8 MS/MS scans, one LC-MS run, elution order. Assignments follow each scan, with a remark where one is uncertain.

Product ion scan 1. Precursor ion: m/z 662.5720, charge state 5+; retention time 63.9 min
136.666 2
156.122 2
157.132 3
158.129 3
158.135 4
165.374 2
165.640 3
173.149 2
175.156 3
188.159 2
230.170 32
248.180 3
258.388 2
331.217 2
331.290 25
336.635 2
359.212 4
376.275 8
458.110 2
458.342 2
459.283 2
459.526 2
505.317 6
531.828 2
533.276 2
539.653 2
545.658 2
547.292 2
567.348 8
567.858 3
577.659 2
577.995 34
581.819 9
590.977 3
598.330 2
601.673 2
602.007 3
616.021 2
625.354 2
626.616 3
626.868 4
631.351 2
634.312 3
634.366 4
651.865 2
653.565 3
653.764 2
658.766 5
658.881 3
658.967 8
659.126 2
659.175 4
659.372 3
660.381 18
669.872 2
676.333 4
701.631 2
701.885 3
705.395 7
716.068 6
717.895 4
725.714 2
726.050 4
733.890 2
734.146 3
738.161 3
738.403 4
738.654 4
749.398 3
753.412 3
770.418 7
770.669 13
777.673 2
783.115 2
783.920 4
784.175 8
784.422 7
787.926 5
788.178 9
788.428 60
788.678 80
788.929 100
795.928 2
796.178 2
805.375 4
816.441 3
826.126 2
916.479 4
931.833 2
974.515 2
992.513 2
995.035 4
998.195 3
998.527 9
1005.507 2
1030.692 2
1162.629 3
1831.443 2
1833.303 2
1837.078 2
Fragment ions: 376.275 (y1), 505.317 (y2), 705.395 (y4), 531.828 (y5++), 567.348 (y6++), 660.381 (y8++), 717.895 (y9++), 753.412 (y10++), 788.929 (y11++), 716.068 (y14+++), 359.212 (b1), 547.292 (b3), 676.333 (b4), 805.375 (b5), 1162.629 (b6), 581.819 (b6++), 539.653 (b8+++), 577.995 (b9+++), 601.673 (b10+++), 625.354 (b11+++), 995.035 (b12++), 725.714 (b14+++), 749.398 (b15+++), 651.865 (y8-NH3++), 331.217 (a1), 658.766 (precursor-H2O^5), 658.967 (precursor-NH3^5), 230.170 (tag ion), 602.007 (b10+++ M+1), 726.050 (b14+++ M+1)
Assignment: [TMT6plex]-ESTEEK[TMT6plex]PK[TMT6plex]DAADGEAK[TMT6plex]AEEK[TMT6plex] as its M+1 isotope, probability 0.99
Calculated monoisotopic mass: 3306.8169 Da
Intensity explained: 44%
Species: Mus musculus

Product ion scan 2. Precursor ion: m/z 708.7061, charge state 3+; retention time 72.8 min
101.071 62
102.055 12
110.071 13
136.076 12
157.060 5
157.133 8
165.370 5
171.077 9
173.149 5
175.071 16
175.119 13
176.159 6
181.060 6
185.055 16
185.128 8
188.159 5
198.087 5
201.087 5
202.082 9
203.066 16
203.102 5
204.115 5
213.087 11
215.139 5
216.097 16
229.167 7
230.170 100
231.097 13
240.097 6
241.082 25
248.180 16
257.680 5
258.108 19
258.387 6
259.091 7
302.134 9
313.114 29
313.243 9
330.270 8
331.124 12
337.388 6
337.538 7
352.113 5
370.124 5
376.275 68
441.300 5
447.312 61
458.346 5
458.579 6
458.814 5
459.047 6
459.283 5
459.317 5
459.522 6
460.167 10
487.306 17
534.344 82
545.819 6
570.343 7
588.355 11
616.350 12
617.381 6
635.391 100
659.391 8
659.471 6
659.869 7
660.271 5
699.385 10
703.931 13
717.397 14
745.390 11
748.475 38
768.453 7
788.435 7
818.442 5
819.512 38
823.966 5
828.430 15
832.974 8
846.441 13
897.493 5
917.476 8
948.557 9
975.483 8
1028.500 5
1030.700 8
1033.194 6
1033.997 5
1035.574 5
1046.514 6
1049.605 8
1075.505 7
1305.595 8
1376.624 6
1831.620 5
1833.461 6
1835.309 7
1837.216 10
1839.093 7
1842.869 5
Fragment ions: 376.275 (y1), 447.312 (y2), 534.344 (y3), 635.391 (y4), 748.475 (y5), 819.512 (y6), 948.557 (y7), 1049.605 (y8), 703.931 (y9++), 768.453 (y10++), 832.974 (y11++), 897.493 (y12++), 203.066 (b2), 331.124 (b3), 460.167 (b4), 1075.505 (b7), 1305.595 (b9), 1376.624 (b10), 617.381 (y4-H2O), 823.966 (y11-H2O++), 185.055 (b2-H2O), 313.114 (b3-H2O), 175.071 (a2), 157.133 (internal AL-CO), 185.128 (internal AL), 198.087 (internal SQ-H2O), 201.087 (internal EA), 203.102 (internal TE-CO), 213.087 (internal TE-H2O), 215.139 (internal LT), 216.097 (internal SQ), 231.097 (internal TE), 240.097 (internal QE-H2O), 241.082 (internal EE-H2O), 258.108 (internal QE), 259.091 (internal EE), 302.134 (internal TEA), 487.306 (internal EK[TMT6plex]), 570.343 (internal EK[TMT6plex]T-H2O), 588.355 (internal EK[TMT6plex]T), 616.350 (internal EEK[TMT6plex]), 659.391 (internal K[TMT6plex]TEA), 717.397 (internal EEK[TMT6plex]T), 745.390 (internal EEEK[TMT6plex]), 101.071 (imm(Q)), 102.055 (imm(E)), 230.170 (tag ion)
Assignment: DSQEEEK[TMT6plex]TEALTSAK[TMT6plex], probability 0.99
Calculated monoisotopic mass: 2123.1000 Da
Intensity explained: 72%

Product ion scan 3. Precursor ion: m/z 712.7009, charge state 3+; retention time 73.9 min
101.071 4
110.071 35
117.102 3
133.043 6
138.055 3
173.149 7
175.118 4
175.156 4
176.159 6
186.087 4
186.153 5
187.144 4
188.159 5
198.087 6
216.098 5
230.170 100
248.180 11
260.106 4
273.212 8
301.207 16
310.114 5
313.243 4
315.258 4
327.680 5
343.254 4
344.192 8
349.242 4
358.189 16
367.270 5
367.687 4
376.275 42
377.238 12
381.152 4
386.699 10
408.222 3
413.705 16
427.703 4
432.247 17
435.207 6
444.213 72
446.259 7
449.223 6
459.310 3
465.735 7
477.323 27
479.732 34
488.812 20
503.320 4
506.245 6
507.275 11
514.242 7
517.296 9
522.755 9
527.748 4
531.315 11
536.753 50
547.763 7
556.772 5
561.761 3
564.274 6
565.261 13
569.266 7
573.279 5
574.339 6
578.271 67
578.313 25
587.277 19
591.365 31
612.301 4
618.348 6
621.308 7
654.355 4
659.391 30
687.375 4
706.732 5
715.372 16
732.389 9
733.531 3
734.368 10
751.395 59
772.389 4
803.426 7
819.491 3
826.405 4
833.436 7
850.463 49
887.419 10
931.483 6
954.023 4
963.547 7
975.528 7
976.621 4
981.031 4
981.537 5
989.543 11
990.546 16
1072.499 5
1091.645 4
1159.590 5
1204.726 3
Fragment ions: none
Assignment: not identified

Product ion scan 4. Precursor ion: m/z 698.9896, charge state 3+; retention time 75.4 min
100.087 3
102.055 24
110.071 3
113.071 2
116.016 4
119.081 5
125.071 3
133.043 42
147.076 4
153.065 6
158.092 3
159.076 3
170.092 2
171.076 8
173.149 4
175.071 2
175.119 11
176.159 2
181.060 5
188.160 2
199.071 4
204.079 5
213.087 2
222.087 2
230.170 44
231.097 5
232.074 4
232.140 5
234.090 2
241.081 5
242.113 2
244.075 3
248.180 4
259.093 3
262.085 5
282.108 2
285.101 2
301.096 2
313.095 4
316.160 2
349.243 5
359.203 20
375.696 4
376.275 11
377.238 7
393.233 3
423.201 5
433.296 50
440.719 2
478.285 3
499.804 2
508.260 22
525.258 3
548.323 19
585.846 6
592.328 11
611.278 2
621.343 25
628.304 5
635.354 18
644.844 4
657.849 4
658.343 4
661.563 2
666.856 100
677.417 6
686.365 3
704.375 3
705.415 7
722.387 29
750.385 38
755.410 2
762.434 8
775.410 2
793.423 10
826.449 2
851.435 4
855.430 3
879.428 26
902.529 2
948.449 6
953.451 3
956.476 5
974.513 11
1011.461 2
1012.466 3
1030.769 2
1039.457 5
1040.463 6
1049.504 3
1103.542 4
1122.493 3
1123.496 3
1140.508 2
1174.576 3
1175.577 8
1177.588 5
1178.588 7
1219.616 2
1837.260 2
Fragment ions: 376.275 (y1), 433.296 (y2), 548.323 (y3), 635.354 (y4), 722.387 (y5), 793.423 (y6), 953.451 (y7), 393.233 (b1), 508.260 (b2), 621.343 (b3), 750.385 (b4), 879.428 (b5), 1039.457 (b6), 1140.508 (b7), 704.375 (y5-H2O), 775.410 (y6-H2O), 1122.493 (b7-H2O), 851.435 (a5), 1011.461 (a6), 102.055 (imm(E)), 133.043 (imm(C(cam))), 230.170 (tag ion), 1012.466 (a6 M+1), 1040.463 (b6 M+1), 1123.496 (b7-H2O M+1)
Assignment: [TMT6plex]-YDLEEC[Carbamidomethyl]TC[Carbamidomethyl]ASSDGK[TMT6plex] as its M+2 isotope, probability 0.99
Calculated monoisotopic mass: 2091.9495 Da
Intensity explained: 49%
Species: Mus musculus

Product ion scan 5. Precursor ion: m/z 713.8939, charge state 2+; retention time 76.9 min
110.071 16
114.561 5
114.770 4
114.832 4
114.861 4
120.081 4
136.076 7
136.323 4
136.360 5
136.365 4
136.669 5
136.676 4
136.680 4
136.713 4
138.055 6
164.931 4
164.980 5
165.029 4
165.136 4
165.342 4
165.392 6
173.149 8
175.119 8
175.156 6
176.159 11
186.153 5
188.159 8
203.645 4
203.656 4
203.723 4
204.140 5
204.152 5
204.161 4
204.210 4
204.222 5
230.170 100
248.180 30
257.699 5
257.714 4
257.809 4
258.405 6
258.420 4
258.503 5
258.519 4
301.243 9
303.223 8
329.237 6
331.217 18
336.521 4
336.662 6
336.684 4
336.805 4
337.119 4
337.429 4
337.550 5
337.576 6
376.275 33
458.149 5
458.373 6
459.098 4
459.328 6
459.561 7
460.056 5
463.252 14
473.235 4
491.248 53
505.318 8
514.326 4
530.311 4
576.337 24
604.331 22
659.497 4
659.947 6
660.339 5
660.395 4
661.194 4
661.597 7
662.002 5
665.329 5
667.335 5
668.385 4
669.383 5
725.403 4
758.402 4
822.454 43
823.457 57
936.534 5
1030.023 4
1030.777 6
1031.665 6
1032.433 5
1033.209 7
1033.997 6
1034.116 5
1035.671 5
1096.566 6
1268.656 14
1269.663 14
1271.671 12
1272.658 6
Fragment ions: 376.275 (y1), 505.318 (y2), 668.385 (y3), 725.403 (y4), 822.454 (y5), 331.217 (b1), 491.248 (b2), 604.331 (b3), 758.402 (b5), 473.235 (b2-H2O), 303.223 (a1), 463.252 (a2), 576.337 (a3), 136.076 (imm(Y)), 230.170 (tag ion), 669.383 (y3 M+1), 823.457 (y5 M+1)
Assignment: [TMT6plex]-TC[Carbamidomethyl]IPGYEK[TMT6plex] as its M+1 isotope, probability 0.99
Calculated monoisotopic mass: 1424.7739 Da
Intensity explained: 46%
Species: Mus musculus

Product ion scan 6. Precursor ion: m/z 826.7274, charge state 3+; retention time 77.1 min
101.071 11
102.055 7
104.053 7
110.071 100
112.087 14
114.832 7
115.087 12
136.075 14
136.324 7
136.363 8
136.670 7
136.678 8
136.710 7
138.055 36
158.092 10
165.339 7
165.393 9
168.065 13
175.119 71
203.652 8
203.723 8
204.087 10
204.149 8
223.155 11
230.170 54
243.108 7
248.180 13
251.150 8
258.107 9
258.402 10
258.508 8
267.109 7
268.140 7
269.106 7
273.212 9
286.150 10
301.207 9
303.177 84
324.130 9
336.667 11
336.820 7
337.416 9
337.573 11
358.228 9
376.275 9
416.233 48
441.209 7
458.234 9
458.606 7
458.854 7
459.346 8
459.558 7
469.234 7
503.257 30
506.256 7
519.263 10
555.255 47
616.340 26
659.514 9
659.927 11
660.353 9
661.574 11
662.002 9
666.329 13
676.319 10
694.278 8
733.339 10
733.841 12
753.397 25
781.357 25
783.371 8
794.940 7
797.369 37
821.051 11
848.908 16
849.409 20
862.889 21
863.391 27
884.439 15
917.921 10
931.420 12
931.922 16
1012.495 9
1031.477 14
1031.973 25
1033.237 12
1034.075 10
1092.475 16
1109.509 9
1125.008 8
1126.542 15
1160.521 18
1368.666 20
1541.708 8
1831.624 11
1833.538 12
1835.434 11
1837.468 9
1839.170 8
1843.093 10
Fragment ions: 175.119 (y1), 303.177 (y2), 616.340 (y5), 753.397 (y6), 884.439 (y7), 1012.495 (y8), 1126.542 (y9), 1368.666 (y11), 848.908 (y14++), 1031.477 (y17++), 301.207 (b1), 416.233 (b2), 666.329 (b4), 781.357 (b5), 469.234 (b6++), 1109.509 (b8), 555.255 (b8++), 676.319 (b10++), 733.339 (b11++), 797.369 (b12++), 862.889 (b13++), 931.420 (b14++), 158.092 (y1-NH3), 286.150 (y2-NH3), 733.841 (y12-NH3++), 1092.475 (b8-NH3), 273.212 (a1), 223.155 (internal HI-CO), 243.108 (internal NQ), 251.150 (internal HI), 258.107 (internal EQ), 269.106 (internal MH), 101.071 (imm(Q)), 102.055 (imm(E)), 104.053 (imm(M)), 110.071 (imm(H)), 112.087 (imm(R-NH3)), 136.075 (imm(Y)), 230.170 (tag ion), 849.409 (y14++ M+1), 863.391 (b13++ M+1), 931.922 (b14++ M+1), 1031.973 (y17++ M+1)
Assignment: [TMT6plex]-ADSYDRGDLENQMHIAEQR as its M+1 isotope, probability 0.99
Calculated monoisotopic mass: 2476.1604 Da
Intensity explained: 63%
Species: Mus musculus

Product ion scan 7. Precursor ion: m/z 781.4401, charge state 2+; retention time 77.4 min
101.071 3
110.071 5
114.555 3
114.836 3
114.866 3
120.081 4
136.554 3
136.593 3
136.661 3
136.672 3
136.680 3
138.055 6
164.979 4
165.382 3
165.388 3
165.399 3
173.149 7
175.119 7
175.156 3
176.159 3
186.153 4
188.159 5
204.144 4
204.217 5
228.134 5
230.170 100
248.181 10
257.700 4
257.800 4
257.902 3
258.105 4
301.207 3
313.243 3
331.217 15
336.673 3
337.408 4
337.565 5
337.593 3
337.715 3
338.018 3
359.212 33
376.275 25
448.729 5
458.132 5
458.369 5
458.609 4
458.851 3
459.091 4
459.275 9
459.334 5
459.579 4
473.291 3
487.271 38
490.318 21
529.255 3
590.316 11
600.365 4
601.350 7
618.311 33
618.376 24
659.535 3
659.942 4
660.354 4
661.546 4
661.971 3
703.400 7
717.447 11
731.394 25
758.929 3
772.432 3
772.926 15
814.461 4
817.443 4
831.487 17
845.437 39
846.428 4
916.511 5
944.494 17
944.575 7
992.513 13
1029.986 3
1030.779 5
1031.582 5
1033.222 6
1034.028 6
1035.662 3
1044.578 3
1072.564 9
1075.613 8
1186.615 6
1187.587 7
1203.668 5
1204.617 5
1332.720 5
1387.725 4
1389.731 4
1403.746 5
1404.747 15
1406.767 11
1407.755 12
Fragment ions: 376.275 (y1), 490.318 (y2), 618.376 (y3), 717.447 (y4), 831.487 (y5), 944.575 (y6), 1075.613 (y7), 1203.668 (y8), 359.212 (b1), 487.271 (b2), 618.311 (b3), 731.394 (b4), 845.437 (b5), 1072.564 (b7), 1186.615 (b8), 473.291 (y2-NH3), 600.365 (y3-H2O), 601.350 (y3-NH3), 814.461 (y5-NH3), 331.217 (a1), 459.275 (a2), 590.316 (a3), 703.400 (a4), 817.443 (a5), 772.432 (precursor-H2O++), 772.926 (precursor-NH3++), 228.134 (internal LN), 101.071 (imm(Q)), 230.170 (tag ion)
Assignment: [TMT6plex]-EQMLNVQNK[TMT6plex], probability 0.99
Calculated monoisotopic mass: 1560.8700 Da
Intensity explained: 59%

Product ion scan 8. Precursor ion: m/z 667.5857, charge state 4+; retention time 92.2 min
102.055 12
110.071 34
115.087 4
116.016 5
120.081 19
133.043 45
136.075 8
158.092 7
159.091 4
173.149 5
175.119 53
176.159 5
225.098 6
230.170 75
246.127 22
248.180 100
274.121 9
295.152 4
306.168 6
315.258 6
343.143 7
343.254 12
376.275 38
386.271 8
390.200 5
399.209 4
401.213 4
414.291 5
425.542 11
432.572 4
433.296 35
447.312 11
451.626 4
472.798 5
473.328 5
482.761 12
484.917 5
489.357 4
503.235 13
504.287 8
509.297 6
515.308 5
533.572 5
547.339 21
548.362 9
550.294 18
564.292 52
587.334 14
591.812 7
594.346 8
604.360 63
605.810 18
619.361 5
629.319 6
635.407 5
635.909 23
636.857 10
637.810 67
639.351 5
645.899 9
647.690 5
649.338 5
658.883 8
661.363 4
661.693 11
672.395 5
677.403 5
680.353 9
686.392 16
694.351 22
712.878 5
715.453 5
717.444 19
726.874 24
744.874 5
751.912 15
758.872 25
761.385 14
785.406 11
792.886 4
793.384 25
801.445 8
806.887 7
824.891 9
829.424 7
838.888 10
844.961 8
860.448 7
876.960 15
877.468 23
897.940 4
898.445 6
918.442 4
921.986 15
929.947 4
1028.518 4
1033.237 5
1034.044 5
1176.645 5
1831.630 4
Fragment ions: 376.275 (y1), 433.296 (y2), 547.339 (y3), 604.360 (y4), 717.444 (y5), 877.468 (y6), 386.271 (b1), 482.761 (b7++), 564.292 (b8++), 637.810 (b9++), 425.542 (b9+++), 694.351 (b10++), 758.872 (b11++), 838.888 (b12++), 587.334 (y4-NH3), 860.448 (y6-NH3), 102.055 (imm(E)), 110.071 (imm(H)), 133.043 (imm(C(cam))), 136.075 (imm(Y)), 230.170 (tag ion)
Assignment: [TMT6plex]-RPHETGGYM[Oxidation]LEC[Carbamidomethyl]LC[Carbamidomethyl]LGNGK[TMT6plex] as its M+1 isotope, probability 0.99
Calculated monoisotopic mass: 2665.3180 Da
Intensity explained: 43%
Species: Mus musculus

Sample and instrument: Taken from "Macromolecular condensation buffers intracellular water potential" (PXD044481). Source species: Mus musculus. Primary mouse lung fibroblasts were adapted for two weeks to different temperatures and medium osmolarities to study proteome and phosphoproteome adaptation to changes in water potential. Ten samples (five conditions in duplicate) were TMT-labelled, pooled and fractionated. The sample: material: primary lung fibroblasts; tmt channels: control, hypoosmotic, hyperosmotic, low temperature, high temperature (duplicates) mixed in one run. The peptides result from digestion with trypsin. Spectra were recorded on Q Exactive using HCD fragmentation.